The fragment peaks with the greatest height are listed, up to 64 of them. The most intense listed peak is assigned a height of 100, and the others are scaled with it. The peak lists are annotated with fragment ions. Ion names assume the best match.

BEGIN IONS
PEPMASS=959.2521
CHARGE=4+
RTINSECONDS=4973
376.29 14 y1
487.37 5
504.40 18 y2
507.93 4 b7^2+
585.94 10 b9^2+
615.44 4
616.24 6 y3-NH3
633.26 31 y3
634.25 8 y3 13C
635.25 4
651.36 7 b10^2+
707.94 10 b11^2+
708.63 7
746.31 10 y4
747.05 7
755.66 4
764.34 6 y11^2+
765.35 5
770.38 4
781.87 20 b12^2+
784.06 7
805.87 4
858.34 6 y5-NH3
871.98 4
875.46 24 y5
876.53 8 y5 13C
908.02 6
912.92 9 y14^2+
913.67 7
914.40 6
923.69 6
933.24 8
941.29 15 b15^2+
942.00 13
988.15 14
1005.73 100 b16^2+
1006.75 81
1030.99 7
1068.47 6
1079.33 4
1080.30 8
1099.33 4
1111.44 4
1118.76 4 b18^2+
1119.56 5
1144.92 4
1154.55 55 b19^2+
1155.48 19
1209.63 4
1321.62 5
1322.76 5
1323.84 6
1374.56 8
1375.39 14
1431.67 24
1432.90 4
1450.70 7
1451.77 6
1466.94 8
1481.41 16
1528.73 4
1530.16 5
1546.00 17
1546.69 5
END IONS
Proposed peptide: (tmt)-AERDELAGVMIFSTMEPEAPDLDLVEIEQK(tmt)
Estimated confidence: 90%
Other possibilities: -
Mods: a TMT 6/10/11-plex tag on the N-terminus and a TMT 6/10/11-plex tag on K30
Monoisotopic mass: 3832.9520 Da
Precursor mass error: +7.1 ppm
Bond coverage: 14 of 29
Protein match: Sorting nexin-9 (SNX9, Q9Y5X1)
Position in protein: 369-398
Protein's organism: Homo sapiens
Residues the ladder does not order: A1-A7, G8-V9, S13-M15, P17-E18, P20-V25

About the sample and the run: The sample is from Homo sapiens. Sample conditions: material: cells (streptavidin-enriched proximity-labeled proteins); genotype: doxycycline-inducible AT1R-APEX overexpression; extract: biotin-streptavidin enrichment; method: TMT multiplexed labeling, Orbitrap. The digest was prepared with trypsin. Ions fragmented via CID. Fragment m/z values are accurate only to about 0.5.